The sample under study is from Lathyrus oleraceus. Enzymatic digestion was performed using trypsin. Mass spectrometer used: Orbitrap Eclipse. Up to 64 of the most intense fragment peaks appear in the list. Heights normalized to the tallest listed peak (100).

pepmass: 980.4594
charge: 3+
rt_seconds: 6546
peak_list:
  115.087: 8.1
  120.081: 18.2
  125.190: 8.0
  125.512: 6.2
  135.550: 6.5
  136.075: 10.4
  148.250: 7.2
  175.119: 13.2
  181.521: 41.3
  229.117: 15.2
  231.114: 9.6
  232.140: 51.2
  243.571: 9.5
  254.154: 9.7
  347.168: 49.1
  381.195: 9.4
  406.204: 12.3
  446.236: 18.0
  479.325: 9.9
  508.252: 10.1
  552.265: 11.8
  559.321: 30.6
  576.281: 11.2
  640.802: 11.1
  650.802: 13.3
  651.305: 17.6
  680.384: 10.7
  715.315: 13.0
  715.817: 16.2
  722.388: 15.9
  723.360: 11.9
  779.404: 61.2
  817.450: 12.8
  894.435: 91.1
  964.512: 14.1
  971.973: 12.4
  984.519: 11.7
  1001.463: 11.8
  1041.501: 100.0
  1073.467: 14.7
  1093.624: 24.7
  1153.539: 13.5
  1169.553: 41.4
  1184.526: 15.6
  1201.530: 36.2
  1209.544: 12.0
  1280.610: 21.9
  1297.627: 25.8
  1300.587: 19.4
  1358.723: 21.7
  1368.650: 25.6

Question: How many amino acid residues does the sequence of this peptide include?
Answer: It has 28 residues.

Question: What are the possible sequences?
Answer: GFGFVTM[Oxidation]SSAAEVEAAAQQFN[Deamidated]GYLVDGR
Match confidence: 99%
Next best: none close

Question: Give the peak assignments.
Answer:
ion	m/z
immonium F	120.08
immonium Y	136.08
y1	175.12
internal EV	229.12
y2	232.14
y3	347.17
y4	446.24
b5	508.25
y5	559.32
y10-18^2+	576.28
y11-17^2+	640.80
y6	722.39
y7	779.40
y8	894.44
y9	1041.50
y10	1169.55
b12	1201.53
y11	1297.63
b13	1300.59
y12	1368.65